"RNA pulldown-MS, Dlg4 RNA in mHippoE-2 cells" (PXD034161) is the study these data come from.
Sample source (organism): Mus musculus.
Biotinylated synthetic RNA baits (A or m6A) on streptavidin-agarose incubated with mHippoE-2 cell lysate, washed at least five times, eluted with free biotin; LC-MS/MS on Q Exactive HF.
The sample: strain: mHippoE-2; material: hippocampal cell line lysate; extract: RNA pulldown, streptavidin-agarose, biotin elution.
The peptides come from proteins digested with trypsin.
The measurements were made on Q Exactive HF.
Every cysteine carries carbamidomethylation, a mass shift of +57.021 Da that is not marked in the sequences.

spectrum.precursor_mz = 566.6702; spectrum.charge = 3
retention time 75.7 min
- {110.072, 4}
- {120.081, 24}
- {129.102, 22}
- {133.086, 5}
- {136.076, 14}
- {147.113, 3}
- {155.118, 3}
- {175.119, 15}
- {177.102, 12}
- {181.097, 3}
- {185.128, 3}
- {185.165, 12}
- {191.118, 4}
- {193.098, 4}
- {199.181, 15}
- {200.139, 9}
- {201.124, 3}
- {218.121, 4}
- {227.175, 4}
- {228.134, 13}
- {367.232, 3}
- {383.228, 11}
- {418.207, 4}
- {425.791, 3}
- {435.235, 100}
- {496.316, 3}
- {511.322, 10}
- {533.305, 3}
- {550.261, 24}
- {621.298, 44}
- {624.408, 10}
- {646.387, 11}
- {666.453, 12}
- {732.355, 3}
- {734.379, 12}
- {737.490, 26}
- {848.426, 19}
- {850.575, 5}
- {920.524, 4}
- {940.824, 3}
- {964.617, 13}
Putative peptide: LLKPTLALNLADPYR
P(correct): 0.99
Precursor mass error: +0.7 ppm | Cleavages seen: 9 of 14 | Organism: Mus musculus | Measured neutral mass: 1696.989 Da | Residues whose order the peaks leave open: K3-L6, P13-Y14
Peak assignments:
- {110.072, 4} = unknown
- {120.081, 24} = unknown
- {129.102, 22} = unknown
- {133.086, 5} = unknown
- {136.076, 14} = imm Y
- {147.113, 3} = unknown
- {155.118, 3} = unknown
- {175.119, 15} = y_1
- {177.102, 12} = unknown
- {181.097, 3} = unknown
- {185.128, 3} = int. LA
- {185.165, 12} = unknown
- {191.118, 4} = unknown
- {193.098, 4} = unknown
- {199.181, 15} = a_2
- {200.139, 9} = int. LN-CO
- {201.124, 3} = unknown
- {218.121, 4} = y_3++
- {227.175, 4} = b_2
- {228.134, 13} = int. LN
- {367.232, 3} = unknown
- {383.228, 11} = int. PTLA
- {418.207, 4} = y_3-NH3
- {425.791, 3} = b_8++
- {435.235, 100} = y_3
- {496.316, 3} = int. PTLAL
- {511.322, 10} = unknown
- {533.305, 3} = unknown
- {550.261, 24} = y_4
- {621.298, 44} = y_5
- {624.408, 10} = unknown
- {646.387, 11} = unknown
- {666.453, 12} = b_6
- {732.355, 3} = unknown
- {734.379, 12} = y_6
- {737.490, 26} = b_7
- {848.426, 19} = y_7
- {850.575, 5} = b_8
- {920.524, 4} = unknown
- {940.824, 3} = unknown
- {964.617, 13} = b_9